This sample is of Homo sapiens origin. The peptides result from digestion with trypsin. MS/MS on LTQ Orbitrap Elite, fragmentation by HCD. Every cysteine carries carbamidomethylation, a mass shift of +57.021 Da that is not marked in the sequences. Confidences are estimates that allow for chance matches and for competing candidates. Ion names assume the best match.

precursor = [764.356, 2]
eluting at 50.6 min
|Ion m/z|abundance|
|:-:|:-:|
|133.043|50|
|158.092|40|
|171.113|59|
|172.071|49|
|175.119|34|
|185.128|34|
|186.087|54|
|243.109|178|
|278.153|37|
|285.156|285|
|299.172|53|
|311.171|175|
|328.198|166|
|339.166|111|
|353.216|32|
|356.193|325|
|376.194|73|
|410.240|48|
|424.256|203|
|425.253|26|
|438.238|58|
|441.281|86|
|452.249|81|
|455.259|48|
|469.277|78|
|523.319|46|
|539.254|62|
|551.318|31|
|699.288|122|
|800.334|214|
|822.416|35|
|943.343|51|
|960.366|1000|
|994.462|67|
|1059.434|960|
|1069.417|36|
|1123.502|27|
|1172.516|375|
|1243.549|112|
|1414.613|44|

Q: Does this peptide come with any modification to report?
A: No, none.

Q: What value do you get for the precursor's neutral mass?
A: Neutral mass: 1526.697 Da; formula: (m/z − 1.00728) × 2.

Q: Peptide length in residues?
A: Residue count: 14.

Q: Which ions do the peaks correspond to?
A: 175.119 -> y1+ +R; 376.194 -> y4+ +GGS; 539.254 -> y5+ +Y; 699.288 -> y6+ +C; 800.334 -> y7+ +T; 960.366 -> y8+ +C; 1059.434 -> y9+ +V; 1172.516 -> y10+ +L; 1243.549 -> y11+ +A; 1414.613 -> y13+ +GN; 171.113 -> b2+ +LG; 285.156 -> b3+ +N; 356.193 -> b4+ +A; 469.277 -> b5+ +L; 158.092 -> y1-NH3+; 943.343 -> y8-NH3+; 339.166 -> b4-NH3+; 452.249 -> b5-NH3+; 551.318 -> b6-NH3+; 328.198 -> a4+; 441.281 -> a5+; 172.071 -> internal GN; 185.128 -> internal AL; 186.087 -> internal NA; 243.109 -> internal GNA; 299.172 -> internal NAL; 133.043 -> imm(C(cam))

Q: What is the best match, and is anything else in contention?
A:
1. LGNALVCTCYGGSR, very strong

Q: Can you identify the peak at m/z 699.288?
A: The ion observed at m/z 699.288 is y6+. It represents the last 6 residues (CYGGSR), charge 1+.

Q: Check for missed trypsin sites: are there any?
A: There are none.

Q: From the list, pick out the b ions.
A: b2, b3, b4 and b5.